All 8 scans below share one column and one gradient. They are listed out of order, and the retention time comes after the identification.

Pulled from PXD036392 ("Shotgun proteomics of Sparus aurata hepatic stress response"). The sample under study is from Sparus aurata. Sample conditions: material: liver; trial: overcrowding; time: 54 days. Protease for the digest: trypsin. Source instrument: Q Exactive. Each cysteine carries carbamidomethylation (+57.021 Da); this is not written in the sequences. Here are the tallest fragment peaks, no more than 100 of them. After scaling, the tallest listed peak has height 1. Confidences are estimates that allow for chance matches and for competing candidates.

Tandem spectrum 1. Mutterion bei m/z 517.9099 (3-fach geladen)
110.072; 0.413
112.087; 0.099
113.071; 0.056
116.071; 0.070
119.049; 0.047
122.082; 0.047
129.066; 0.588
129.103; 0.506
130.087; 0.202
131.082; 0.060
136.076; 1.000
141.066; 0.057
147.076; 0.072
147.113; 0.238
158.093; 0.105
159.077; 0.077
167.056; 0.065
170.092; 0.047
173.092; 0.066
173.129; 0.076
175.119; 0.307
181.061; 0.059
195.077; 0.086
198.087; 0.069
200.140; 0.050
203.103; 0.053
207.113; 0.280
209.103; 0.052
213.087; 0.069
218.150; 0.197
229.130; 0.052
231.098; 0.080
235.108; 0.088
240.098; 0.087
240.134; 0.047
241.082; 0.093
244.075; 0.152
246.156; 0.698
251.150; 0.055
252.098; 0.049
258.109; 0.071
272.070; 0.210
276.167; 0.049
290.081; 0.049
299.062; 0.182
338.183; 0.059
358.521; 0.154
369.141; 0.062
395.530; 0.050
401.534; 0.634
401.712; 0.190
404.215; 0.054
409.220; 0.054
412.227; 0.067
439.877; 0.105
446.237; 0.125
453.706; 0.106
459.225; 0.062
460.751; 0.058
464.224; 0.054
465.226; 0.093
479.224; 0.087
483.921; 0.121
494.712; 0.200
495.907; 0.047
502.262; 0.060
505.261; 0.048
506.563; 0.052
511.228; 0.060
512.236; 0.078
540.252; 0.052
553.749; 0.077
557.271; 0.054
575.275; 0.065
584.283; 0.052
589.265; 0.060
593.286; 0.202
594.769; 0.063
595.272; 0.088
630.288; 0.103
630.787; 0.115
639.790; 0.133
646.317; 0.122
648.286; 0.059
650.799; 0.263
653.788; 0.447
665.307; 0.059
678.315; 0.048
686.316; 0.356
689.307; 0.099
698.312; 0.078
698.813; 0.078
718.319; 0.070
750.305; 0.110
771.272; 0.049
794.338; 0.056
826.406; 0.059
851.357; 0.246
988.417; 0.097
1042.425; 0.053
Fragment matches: 175.12 [y1], 246.16 [y2], 446.24 [y4], 575.28 [y5], 646.32 [y6], 401.71 [y7^2], 459.23 [y8^2], 401.53 [y10^3], 439.88 [y11^3], 235.11 [b2], 750.31 [b6], 453.71 [b7^2], 553.75 [b9^2], 589.27 [b10^2], 653.79 [b11^2], 689.31 [b12^2], 158.09 [y1-17], 229.13 [y2-17], 557.27 [y5-18], 593.29 [y10-17^2], 650.80 [y11-17^2], 686.32 [y12-17^2], 207.11 [a2], 512.24 [precursor-17^3], 112.09 [Imm-R-17], 136.08 [Imm-Y]
Likeliest peptide: YADERDRAEAEAR
Confidence: secure
Retention time: 19.6 min

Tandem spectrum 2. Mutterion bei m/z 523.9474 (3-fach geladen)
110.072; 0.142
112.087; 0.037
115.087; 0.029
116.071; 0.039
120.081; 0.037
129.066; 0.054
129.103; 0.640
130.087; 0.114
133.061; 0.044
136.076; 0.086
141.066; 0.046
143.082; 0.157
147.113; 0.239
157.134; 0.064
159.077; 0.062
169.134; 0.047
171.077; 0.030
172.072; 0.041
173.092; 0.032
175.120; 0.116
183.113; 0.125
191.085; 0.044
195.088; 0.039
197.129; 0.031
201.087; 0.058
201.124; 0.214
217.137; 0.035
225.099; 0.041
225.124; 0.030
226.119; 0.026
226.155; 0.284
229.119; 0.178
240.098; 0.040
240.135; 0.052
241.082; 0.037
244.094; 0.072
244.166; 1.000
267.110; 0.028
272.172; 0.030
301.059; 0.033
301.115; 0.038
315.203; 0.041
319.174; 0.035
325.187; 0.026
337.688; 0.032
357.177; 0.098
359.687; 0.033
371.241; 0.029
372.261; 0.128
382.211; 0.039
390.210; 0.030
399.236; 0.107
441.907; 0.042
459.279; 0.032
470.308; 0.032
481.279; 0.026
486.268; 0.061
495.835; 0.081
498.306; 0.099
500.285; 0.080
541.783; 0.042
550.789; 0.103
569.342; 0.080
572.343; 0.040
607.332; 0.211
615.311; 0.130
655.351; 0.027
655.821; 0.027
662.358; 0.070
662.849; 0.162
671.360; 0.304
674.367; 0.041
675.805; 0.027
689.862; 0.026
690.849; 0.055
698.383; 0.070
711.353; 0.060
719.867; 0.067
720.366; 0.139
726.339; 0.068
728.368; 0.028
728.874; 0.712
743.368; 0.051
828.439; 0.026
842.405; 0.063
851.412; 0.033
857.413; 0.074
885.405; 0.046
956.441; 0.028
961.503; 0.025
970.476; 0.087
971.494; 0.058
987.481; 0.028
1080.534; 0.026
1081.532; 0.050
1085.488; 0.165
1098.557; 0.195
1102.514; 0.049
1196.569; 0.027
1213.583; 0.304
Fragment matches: 147.11 [y1], 244.17 [y2], 372.26 [y3], 572.34 [y5], 486.27 [y8^2], 550.79 [y9^2], 607.33 [y10^2], 671.36 [y11^2], 728.87 [y12^2], 229.12 [b2], 357.18 [b3], 129.10 [y1-18], 130.09 [y1-17], 226.16 [y2-18], 541.78 [y9-18^2], 662.36 [y11-18^2], 662.85 [y11-17^2], 719.87 [y12-18^2], 720.37 [y12-17^2], 201.12 [a2], 173.09 [AE-28 internal], 201.09 [AE internal], 244.09 [DQ internal], 399.24 [LER internal], 112.09 [Imm-R-17]
Likeliest peptide: IDQLERENAEKPK
Confidence: secure
Retention time: 19.8 min

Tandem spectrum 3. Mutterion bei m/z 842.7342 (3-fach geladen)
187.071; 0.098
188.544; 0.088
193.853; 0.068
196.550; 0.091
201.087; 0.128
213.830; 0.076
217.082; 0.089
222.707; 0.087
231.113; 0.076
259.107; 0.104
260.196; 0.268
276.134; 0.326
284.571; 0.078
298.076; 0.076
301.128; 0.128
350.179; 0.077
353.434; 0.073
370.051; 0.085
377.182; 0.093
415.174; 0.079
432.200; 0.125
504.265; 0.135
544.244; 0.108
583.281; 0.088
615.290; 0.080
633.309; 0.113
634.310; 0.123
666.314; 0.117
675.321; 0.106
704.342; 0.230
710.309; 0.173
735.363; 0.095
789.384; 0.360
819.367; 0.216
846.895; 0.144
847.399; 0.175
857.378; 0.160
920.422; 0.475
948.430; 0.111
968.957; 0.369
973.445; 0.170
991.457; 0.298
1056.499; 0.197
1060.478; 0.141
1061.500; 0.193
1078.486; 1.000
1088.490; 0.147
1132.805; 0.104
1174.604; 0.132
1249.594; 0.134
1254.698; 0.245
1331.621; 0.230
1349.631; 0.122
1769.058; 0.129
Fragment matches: 260.20 [y2], 504.27 [y4], 633.31 [y5], 704.34 [y6], 819.37 [y7], 920.42 [y8], 991.46 [y9], 1078.49 [y10], 276.13 [b2], 377.18 [b3], 1349.63 [b11], 675.32 [b11^2], 973.45 [y9-18], 1060.48 [y10-18], 259.11 [b2-17], 1331.62 [b11-18], 666.31 [b11-18^2], 187.07 [DA internal], 201.09 [AE internal], 217.08 [DT internal], 301.13 [YH internal]
Likeliest peptide: FQTIYHTLEDTVSATDAEEDLK
Confidence: secure
Retention time: 114.7 min

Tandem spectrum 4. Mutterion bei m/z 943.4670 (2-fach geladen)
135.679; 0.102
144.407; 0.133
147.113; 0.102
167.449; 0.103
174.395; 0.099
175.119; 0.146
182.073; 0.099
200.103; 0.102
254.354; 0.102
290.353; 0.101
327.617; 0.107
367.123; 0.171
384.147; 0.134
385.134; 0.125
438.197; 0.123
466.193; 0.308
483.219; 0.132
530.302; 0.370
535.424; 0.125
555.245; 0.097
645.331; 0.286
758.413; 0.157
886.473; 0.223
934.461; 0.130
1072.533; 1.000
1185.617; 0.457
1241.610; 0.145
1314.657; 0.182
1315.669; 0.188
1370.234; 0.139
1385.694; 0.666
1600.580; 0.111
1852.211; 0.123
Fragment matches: 175.12 [y1], 530.30 [y4], 645.33 [y5], 758.41 [y6], 886.47 [y7], 1072.53 [y9], 1185.62 [y10], 1314.66 [y11], 1385.69 [y12], 200.10 [b2], 1241.61 [b12], 384.15 [b4-18], 385.13 [b4-17], 483.22 [b5-18], 555.25 [b6-17], 934.46 [precursor-18^2], 1315.67 [y11 isotope]
Likeliest peptide: QADSVAELGEQIDNLQR
Confidence: secure
Retention time: 102.2 min

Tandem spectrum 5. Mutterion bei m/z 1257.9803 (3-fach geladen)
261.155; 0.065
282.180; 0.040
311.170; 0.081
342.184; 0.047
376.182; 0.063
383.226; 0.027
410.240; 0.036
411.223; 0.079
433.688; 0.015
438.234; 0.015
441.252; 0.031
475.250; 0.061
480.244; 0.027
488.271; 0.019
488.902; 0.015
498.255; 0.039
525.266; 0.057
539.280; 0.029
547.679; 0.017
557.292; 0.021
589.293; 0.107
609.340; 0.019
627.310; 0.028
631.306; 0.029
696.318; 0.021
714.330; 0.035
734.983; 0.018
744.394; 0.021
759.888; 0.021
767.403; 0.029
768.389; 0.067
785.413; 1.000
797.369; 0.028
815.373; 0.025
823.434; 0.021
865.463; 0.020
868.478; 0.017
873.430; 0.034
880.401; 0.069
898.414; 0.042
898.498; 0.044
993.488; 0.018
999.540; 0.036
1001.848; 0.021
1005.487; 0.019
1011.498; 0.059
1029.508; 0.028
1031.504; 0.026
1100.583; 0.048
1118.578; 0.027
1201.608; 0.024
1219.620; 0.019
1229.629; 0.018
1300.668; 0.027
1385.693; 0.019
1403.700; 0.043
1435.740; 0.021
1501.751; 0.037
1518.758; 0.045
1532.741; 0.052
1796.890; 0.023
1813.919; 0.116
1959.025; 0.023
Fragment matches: 261.16 [y2], 376.18 [y3], 475.25 [y4], 589.29 [y5], 785.41 [y7], 898.50 [y8], 999.54 [y9], 1100.58 [y10], 1229.63 [y11], 1403.70 [y13], 1532.74 [y14], 1813.92 [y17], 488.27 [b5], 1005.49 [b10], 1118.58 [b11], 1219.62 [b12], 1518.76 [b15], 1959.03 [b19], 767.40 [y7-18], 768.39 [y7-17], 1385.69 [y13-18], 1796.89 [y17-17], 557.29 [b6-18], 1201.61 [b12-18], 1300.67 [b13-18], 282.18 [APL internal], 311.17 [PVN internal], 342.18 [PLM internal], 410.24 [PVNV internal], 411.22 [EAPL internal], 441.25 [PLMV internal], 498.26 [PALES internal], 525.27 [PVNVD internal], 609.34 [PLMVPA internal]
Likeliest peptide: VTSSLSPEGFLTVEAPLMVPALESSETTIPVNVDNK
Confidence: secure
Retention time: 147.5 min

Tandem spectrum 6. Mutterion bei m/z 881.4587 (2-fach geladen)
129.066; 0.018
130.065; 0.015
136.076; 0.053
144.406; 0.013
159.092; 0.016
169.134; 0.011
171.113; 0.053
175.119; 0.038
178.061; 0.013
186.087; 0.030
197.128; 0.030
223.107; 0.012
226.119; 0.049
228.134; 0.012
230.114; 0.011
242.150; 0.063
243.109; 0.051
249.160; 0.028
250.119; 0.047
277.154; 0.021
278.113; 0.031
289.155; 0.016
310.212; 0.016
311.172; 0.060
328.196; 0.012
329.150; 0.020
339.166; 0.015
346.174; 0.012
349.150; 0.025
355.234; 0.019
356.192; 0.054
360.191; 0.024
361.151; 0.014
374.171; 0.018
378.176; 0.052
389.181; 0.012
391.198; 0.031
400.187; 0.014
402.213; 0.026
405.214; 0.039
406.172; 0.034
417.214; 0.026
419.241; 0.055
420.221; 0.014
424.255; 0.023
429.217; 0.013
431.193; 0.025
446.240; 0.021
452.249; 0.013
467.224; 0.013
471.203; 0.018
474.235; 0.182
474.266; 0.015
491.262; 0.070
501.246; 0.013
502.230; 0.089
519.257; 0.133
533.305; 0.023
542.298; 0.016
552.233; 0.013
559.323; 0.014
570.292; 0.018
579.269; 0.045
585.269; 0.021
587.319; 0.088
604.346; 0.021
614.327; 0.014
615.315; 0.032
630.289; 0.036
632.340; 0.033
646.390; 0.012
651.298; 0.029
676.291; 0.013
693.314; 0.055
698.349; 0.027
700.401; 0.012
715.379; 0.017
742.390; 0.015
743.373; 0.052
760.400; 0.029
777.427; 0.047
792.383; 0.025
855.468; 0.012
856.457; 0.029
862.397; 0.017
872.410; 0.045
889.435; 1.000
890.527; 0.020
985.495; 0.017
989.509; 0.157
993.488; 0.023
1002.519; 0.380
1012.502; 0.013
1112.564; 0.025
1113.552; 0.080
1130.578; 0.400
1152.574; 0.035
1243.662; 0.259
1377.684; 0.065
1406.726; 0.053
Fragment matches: 175.12 [y1], 419.24 [y3], 579.27 [y4], 693.31 [y5], 792.38 [y6], 889.44 [y7], 1002.52 [y8], 1130.58 [y9], 1243.66 [y10], 1406.73 [y11], 171.11 [b2], 242.15 [b3], 356.19 [b4], 519.26 [b5], 632.34 [b6], 760.40 [b7], 402.21 [y3-17], 676.29 [y5-17], 872.41 [y7-17], 985.50 [y8-17], 1113.55 [y9-17], 339.17 [b4-17], 501.25 [b5-18], 502.23 [b5-17], 614.33 [b6-18], 615.32 [b6-17], 742.39 [b7-18], 743.37 [b7-17], 855.47 [b8-18], 856.46 [b8-17], 328.20 [a4], 491.26 [a5], 604.35 [a6], 129.07 [GA internal], 169.13 [PV-28 internal], 186.09 [AN internal], 197.13 [PV internal], 243.11 [GAN internal], 249.16 [YL-28 internal], 250.12 [NY-28 internal], 277.15 [YL internal], 278.11 [NY internal], 310.21 [LPV internal], 311.17 [PVN internal], 349.15 [ANY internal], 355.23 [LQL internal], 391.20 [NYL internal], 405.21 [YLQ internal], 406.17 [GANY internal], 424.26 [LPVN internal], 471.20 [PVNC internal], 136.08 [Imm-Y]
Likeliest peptide: LGANYLQLPVNCPFR
Confidence: secure
Another precursor seems to contribute: GHNGWVTQIATTPQYPDMILSASR [z=3] - 420.22 [y4], 533.31 [y5], 552.23 [b5], 646.39 [y6], 651.30 [b6], 777.43 [y7], 989.51 [y9], 993.49 [b9], 1152.57 [y10], 1377.68 [y12]
Retention time: 120.5 min

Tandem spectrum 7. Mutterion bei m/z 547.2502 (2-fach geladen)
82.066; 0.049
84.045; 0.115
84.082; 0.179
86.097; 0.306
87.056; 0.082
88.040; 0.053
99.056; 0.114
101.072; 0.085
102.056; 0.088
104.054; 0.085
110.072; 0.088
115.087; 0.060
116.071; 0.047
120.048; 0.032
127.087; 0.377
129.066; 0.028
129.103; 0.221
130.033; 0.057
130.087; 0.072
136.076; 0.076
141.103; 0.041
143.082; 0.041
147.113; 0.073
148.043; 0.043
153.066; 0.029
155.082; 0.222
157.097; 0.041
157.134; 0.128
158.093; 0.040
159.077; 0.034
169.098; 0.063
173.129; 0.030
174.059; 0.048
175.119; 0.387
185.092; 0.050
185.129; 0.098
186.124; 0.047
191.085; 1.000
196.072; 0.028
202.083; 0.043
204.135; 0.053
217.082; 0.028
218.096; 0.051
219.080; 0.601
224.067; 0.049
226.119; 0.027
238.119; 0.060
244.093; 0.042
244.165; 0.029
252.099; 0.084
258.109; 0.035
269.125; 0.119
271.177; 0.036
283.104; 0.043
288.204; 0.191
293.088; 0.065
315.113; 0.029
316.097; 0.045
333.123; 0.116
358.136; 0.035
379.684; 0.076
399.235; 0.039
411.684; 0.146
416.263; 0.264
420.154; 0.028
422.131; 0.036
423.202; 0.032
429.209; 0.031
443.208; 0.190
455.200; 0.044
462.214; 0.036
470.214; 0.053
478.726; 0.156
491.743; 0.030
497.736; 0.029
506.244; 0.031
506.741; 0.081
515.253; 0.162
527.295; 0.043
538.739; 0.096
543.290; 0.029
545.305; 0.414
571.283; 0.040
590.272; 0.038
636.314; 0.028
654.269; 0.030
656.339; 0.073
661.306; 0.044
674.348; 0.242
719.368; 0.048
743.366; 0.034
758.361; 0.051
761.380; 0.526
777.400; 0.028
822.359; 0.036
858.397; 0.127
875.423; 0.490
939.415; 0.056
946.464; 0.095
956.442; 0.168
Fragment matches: 175.12 [y1], 288.20 [y2], 416.26 [y3], 545.31 [y4], 674.35 [y5], 761.38 [y6], 875.42 [y7], 946.46 [y8], 219.08 [b2], 333.12 [b3], 420.15 [b4], 158.09 [y1-17], 271.18 [y2-17], 399.24 [y3-17], 527.30 [y4-18], 656.34 [y5-18], 743.37 [y6-18], 858.40 [y7-17], 429.21 [y7-18^2], 155.08 [b2-64], 269.13 [b3-64], 315.11 [b3-18], 316.10 [b3-17], 120.05 [a1], 191.09 [a2], 515.25 [precursor-64^2], 538.74 [precursor-17^2], 202.08 [NS internal], 217.08 [SE internal], 258.11 [EQ internal], 84.05 [Imm-E-18], 86.10 [Imm-L/I], 87.06 [Imm-N], 101.07 [Imm-Q], 102.06 [Imm-E], 104.05 [Imm-M]
Likeliest peptide: M[+15.9949]ANSEEQLR
Confidence: secure
Retention time: 20.1 min

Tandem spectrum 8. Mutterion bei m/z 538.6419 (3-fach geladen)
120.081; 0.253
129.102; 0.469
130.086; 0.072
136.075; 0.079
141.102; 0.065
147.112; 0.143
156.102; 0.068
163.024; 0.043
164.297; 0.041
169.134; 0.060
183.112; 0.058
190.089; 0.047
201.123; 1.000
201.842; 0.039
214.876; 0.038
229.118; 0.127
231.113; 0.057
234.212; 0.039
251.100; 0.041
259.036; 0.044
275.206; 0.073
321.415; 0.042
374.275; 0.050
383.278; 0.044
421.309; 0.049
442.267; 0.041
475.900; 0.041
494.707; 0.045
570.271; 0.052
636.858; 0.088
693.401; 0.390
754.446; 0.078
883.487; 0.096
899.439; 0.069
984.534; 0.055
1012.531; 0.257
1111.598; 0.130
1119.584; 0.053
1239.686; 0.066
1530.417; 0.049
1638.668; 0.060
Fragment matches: 147.11 [y1], 275.21 [y2], 374.28 [y3], 636.86 [y10^2], 693.40 [y11^2], 229.12 [b2], 1111.60 [b9], 129.10 [y1-18], 130.09 [y1-17], 201.12 [a2], 383.28 [LLR internal]
Likeliest peptide: DILLREELEEVKK
Confidence: secure
Retention time: 75.1 min